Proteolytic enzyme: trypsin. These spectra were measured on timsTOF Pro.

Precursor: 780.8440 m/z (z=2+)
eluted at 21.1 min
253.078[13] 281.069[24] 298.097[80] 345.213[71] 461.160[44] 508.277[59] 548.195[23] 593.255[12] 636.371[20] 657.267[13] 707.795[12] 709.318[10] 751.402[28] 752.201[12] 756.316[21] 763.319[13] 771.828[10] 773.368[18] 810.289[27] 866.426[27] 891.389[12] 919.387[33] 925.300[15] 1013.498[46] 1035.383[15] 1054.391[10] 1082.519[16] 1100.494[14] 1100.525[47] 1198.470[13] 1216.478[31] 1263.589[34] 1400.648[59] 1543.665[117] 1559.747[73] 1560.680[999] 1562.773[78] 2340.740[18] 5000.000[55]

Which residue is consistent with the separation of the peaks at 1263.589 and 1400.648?
Gap: 137.059 | Match: histidine (H) | Residue mass: 137.059

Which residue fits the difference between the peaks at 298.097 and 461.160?
Taking the difference yields 163.063, in agreement with tyrosine (Y), residue mass 163.063.

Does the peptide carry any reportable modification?
Yes, it is modified: carbamidomethylation on C1.

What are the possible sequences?
C(cam)HYSFDDKYPTK (near certain)

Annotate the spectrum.
b2+ (298.097), y3+ (345.213), b3+ (461.160), y4+ (508.277), b4+ (548.195), y5+ (636.371), b10++ (657.267), b11++ (707.795), y6+ (751.402), b6+ (810.289), y7+ (866.426), y8+ (1013.498), y9-H2O+ (1082.519), y9+ (1100.525), b9-H2O+ (1198.470), b9+ (1216.478), y10+ (1263.589), y11+ (1400.648), precursor+ (1560.680)